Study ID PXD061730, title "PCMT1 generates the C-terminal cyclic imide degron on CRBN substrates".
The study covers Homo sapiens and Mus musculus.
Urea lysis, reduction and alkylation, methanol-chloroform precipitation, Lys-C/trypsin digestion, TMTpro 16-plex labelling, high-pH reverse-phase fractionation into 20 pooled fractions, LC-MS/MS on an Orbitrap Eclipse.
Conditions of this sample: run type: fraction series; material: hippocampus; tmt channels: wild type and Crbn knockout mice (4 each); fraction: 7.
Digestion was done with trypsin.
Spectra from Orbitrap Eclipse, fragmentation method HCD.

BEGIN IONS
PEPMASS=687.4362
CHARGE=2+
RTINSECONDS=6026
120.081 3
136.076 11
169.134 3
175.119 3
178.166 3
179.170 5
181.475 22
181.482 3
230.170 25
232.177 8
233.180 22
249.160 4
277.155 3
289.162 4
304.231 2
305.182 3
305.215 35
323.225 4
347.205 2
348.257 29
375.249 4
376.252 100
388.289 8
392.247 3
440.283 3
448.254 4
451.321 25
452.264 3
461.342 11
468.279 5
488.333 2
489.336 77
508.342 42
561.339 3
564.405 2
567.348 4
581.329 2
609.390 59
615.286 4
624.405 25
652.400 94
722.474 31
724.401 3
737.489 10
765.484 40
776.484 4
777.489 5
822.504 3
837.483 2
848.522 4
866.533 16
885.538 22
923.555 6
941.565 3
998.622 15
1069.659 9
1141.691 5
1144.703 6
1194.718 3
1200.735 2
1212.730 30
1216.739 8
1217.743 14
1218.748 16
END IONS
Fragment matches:
| m/z | ion |
|---|---|
| 451.321 | y(1) +K[TMTpro] |
| 508.342 | y(2) +G |
| 609.390 | y(3) +T |
| 722.474 | y(4) +I |
| 885.538 | y(5) +Y |
| 998.622 | y(6) +L |
| 376.252 | b(1) +[TMTpro]-A |
| 489.336 | b(2) +L |
| 652.400 | b(3) +Y |
| 765.484 | b(4) +I |
| 866.533 | b(5) +T |
| 923.555 | b(6) +G |
| 848.522 | b(5)-H2O |
| 348.257 | a(1) |
| 461.342 | a(2) |
| 624.405 | a(3) |
| 737.489 | a(4) |
| 249.160 | int LY-CO |
| 277.155 | int LY |
| 136.076 | immonium Y |
| 305.215 | cleaved tag |
Top hit: [TMTpro]-ALYITGK[TMTpro], 99%
Monoisotopic mass: 1372.8575 Da
Error: +0.2 ppm
Share of listed intensity explained: 71%
Cleavages seen: 6 of 6